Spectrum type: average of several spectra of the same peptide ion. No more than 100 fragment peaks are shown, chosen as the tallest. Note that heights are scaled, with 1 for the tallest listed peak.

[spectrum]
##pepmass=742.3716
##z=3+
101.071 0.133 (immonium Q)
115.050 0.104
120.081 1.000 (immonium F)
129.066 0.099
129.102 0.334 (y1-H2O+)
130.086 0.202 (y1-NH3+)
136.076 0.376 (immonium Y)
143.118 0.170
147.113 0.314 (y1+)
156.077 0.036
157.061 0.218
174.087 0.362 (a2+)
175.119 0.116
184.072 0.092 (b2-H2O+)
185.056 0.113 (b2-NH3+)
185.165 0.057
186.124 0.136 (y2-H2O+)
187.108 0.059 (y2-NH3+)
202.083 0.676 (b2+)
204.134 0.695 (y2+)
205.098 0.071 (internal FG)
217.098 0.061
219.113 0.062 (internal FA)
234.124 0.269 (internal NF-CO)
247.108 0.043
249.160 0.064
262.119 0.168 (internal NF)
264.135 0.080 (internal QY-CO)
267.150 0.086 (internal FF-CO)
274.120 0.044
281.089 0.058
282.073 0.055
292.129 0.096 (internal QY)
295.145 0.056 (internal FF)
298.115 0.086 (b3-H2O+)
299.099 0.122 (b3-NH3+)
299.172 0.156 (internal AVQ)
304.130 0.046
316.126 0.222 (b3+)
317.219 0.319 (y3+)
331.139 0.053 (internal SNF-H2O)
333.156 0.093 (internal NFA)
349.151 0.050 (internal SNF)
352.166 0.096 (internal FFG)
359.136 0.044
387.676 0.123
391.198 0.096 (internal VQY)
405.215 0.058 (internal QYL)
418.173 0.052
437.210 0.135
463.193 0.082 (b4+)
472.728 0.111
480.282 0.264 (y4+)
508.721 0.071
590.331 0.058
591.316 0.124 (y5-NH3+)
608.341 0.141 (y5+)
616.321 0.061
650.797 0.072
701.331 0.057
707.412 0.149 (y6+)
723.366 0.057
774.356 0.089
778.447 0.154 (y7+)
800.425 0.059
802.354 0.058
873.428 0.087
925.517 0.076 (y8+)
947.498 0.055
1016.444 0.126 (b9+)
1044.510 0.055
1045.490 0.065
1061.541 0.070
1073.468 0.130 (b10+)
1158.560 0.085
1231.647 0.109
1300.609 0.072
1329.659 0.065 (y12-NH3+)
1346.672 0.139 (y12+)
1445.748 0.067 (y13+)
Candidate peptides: {"NSNFFGLVDGLNFAVQYLGK plus a sodium ion in place of a proton (+21.982 Da), site not determined": "99%"}
Source protein: Outer membrane porin F (ompF, P02931)
Taxon: Escherichia coli

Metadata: Sample from Escherichia coli. Peptide fragmentation: HCD.